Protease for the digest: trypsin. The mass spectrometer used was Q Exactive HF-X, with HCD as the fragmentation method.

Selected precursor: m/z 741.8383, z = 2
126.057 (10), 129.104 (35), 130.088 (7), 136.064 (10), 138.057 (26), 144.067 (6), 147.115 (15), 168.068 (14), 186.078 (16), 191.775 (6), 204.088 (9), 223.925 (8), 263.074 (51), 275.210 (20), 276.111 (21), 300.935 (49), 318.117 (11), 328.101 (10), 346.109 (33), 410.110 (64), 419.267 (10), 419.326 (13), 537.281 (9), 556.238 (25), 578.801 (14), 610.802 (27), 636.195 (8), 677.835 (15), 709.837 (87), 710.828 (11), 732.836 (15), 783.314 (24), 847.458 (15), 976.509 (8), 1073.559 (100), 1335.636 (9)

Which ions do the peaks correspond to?
147.115 [y1] | 275.210 [y2] | 847.458 [y7] | 976.509 [y8] | 1073.559 [y9] | 537.281 [y9(2+)] | 610.802 [y10(2+)] | 1335.636 [y11] | 263.074 [b2] | 410.110 [b3] | 129.104 [y1-H2O] | 130.088 [y1-NH3] | 578.801 [y10-CH4SO(2+)] | 346.109 [b3-CH4SO] | 709.837 [parent-CH4SO(2+)] | 732.836 [parent-H2O(2+)]

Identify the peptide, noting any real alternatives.
#1 M(ox)DM(ox)PESEENLKK [0.99]